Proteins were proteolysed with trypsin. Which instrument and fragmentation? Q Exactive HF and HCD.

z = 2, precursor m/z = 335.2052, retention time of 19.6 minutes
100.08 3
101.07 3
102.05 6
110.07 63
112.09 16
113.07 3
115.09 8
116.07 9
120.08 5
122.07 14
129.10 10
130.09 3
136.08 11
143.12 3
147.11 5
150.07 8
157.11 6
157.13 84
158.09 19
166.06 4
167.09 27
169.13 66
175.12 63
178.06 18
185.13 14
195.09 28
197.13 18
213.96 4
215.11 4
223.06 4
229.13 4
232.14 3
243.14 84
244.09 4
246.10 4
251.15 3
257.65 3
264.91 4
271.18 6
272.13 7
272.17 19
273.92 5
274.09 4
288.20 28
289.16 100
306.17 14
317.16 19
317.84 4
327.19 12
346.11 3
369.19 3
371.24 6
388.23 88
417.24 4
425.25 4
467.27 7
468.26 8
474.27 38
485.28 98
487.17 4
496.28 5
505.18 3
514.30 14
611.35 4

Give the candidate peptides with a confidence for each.
AIPVGGR
How sure: 98%

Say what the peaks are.
y1 (175.12), y2 (232.14), y3 (289.16), y4 (388.23), y5 (485.28), y5(2+) (243.14), b2 (185.13), y1-18 (157.11), y1-17 (158.09), y2-17 (215.11), y3-17 (272.13), y5-17 (468.26), a2 (157.13), internal-PV-28 (169.13), internal-PV (197.13), Imm-R-17 (112.09)